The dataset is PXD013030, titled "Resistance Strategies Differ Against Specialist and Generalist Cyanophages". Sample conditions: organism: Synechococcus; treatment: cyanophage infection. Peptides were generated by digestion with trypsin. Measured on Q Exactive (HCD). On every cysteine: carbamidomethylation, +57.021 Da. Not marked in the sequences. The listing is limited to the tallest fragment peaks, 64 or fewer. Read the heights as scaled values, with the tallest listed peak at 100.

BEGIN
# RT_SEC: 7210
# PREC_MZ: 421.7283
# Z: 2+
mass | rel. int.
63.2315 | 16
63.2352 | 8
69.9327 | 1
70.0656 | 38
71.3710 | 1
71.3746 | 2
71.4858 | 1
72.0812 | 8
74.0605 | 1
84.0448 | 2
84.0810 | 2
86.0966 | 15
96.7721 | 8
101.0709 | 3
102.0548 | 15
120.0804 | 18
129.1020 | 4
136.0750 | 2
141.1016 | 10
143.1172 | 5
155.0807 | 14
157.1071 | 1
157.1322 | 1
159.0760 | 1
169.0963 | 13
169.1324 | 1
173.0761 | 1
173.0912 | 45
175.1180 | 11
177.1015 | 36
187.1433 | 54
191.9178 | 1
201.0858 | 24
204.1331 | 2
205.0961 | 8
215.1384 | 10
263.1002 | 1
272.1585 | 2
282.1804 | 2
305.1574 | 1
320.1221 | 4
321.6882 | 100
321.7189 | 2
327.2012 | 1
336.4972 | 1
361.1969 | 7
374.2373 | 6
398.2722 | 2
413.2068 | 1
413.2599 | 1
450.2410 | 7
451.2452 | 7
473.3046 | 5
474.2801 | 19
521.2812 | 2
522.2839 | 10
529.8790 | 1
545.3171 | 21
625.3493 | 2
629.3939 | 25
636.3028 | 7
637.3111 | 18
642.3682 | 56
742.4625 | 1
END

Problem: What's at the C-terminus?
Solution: R = arginine.

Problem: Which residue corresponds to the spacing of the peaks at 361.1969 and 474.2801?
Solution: gap=113.0832; residue=leucine or isoleucine (L/I); residue mass=113.0841

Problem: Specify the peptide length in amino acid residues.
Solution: Length: 7 residues.

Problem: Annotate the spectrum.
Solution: y_1 +R at 175.12, y_2 +W at 361.20, y_3 +L at 474.28, y_4 +A at 545.32, y_5 +P at 642.37, y_5(2+) at 321.69, b_2 +AE at 201.09, y_1-H2O at 157.11, a_2 at 173.09, internal PA-CO at 141.10, internal PA at 169.10, internal PAL at 282.18, immonium P at 70.07, immonium E-H2O at 84.04, immonium L/I at 86.10, immonium E at 102.05

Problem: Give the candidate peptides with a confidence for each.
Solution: AEPALWR
ID confidence: 98%
Close rivals: -
Likely interfering peptide: GFDAGAFR, charge 2, m/z 420.70; its peaks: b_2 at 205.10, b_3 at 320.12, y_4 at 450.24, y_5 at 521.28, y_6 at 636.30